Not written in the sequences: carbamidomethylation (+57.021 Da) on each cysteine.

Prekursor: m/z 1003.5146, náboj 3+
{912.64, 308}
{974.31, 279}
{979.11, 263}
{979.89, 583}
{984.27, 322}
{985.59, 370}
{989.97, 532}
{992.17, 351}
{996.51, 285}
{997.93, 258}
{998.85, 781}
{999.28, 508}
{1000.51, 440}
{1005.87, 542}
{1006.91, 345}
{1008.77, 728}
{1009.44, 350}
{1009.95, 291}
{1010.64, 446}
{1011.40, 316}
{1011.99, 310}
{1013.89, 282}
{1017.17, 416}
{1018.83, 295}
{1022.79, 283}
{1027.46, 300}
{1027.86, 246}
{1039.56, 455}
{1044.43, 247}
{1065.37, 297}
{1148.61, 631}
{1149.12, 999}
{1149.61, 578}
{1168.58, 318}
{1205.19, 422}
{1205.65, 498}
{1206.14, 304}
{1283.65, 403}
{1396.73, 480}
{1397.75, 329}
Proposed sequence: LGMANLLGGSNLNLMILDEPTTHLDAER
Probability: 60%
Neutral mass: 3007.522 Da
Matched peaks: 985.59: b(19)++ | 997.93: prec-H2O+++ | 1039.56: y(9) | 1148.61: y(21)++ | 1168.58: y(10) | 1205.19: y(22)++ | 1283.65: y(11) | 1396.73: y(12) | 1397.75: y(12) isotope

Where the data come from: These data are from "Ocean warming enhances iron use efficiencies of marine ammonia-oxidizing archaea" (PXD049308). Taxon: Nitrosopumilus maritimus SCM1. The protease used was trypsin. Data acquired on Orbitrap Fusion. The fragment scans are low resolution (about ±0.5 m/z).